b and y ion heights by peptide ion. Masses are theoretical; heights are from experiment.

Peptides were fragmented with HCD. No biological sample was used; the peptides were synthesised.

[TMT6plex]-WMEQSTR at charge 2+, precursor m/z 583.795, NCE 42
175.1190 100 y1
276.1666 15 y2
363.1987 11 y3
416.2495 49 b1
491.2572 39 y4
547.2900 56 b2
620.2998 11 y5
676.3326 64 b3
751.3403 26 y6
804.3912 27 b4
891.4232 11 b5

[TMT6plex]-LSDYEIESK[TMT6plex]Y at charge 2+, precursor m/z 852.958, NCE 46
343.2543 26 b1
430.2863 13 b2
539.3391 8 y2
545.3132 100 b3
626.3711 14 y3
708.3766 21 b4
755.4137 8 y4
837.4192 44 b5
868.4977 5 y5
950.5032 7 b6
997.5403 3 y6
1079.5458 4 b7
1160.6036 3 y7

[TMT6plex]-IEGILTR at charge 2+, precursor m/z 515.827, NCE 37
175.1190 86 y1
276.1666 8 y2
343.2543 29 b1
389.2507 5 y3
472.2969 24 b2
502.3347 3 y4
529.3184 51 b3
559.3562 45 y5
642.4024 100 b4
688.3988 39 y6
755.4865 63 b5
856.5341 25 b6

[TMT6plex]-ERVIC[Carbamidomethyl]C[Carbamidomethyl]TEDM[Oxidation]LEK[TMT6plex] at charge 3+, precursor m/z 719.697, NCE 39
258.1606 13 b2^2+
307.6948 4 b3^2+
359.2128 8 b1
364.2368 4 b4^2+
376.2757 82 y1
444.2522 9 b5^2+
505.3183 62 y2
515.3139 7 b2
524.2675 11 b6^2+
574.7913 13 b7^2+
614.3823 6 b3
618.4024 35 y3
639.3126 21 b8^2+
696.8261 100 b9^2+
727.4664 5 b4
887.4970 3 b5
1047.5277 3 b6
1392.6449 9 b9

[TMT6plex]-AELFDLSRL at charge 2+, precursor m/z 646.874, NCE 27
132.1019 2 y1
288.2030 2 y2
301.2073 11 b1
375.2350 9 y3
430.2499 17 b2
488.3191 100 y4
543.3340 10 b3
581.3269 41 b8^2+
603.3461 4 y5
750.4145 3 y6
805.4293 61 b5
863.4985 7 y7
1005.5454 4 b7